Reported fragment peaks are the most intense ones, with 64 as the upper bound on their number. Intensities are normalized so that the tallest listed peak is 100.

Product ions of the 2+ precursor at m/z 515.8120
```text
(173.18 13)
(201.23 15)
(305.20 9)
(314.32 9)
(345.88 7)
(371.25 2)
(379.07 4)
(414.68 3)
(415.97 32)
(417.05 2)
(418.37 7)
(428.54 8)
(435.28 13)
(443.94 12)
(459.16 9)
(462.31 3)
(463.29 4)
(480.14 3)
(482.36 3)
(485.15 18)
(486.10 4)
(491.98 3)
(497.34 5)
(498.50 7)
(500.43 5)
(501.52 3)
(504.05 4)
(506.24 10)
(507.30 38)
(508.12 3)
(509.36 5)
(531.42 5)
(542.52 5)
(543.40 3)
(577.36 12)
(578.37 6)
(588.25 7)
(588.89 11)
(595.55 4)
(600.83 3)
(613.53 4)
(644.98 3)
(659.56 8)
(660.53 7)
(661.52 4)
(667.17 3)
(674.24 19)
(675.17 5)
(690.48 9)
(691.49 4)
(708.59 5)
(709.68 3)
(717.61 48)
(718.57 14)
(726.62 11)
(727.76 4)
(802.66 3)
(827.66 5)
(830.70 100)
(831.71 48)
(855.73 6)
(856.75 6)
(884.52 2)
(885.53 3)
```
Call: SIIGELITGK (prob. 99%)
PTMs: none | Molecular formula: C46H83N11O15 | Calculated monoisotopic mass: 1029.6070 Da | Precursor mass error: +2.4 ppm
Annotated peaks:
830.70,y8
831.71,y8 isotope
717.61,y7
507.30,precursor-H2O²⁺
415.97,y8²⁺
201.23,b2
718.57,y7 isotope
173.18,a2
726.62,b7
305.20,y3
314.32,b3
418.37,y4
500.43,b5
827.66,b8
531.42,y5
708.59,b7-H2O
613.53,b6
595.55,b6-H2O
727.76,b7 isotope
482.36,b5-H2O
709.68,b7-H2O isotope
371.25,b4
884.52,b9

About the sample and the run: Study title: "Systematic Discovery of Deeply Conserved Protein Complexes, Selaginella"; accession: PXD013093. Sample source (organism): Selaginella moellendorffii. The sample: run type: fraction series; material: green tissue; extract: native protein extract, size exclusion chromatography; fraction: SEC fraction 26. The digest was prepared with trypsin. What were the spectra measured on? Orbitrap Fusion Lumos. Expect fragment mass errors of up to 0.5 m/z.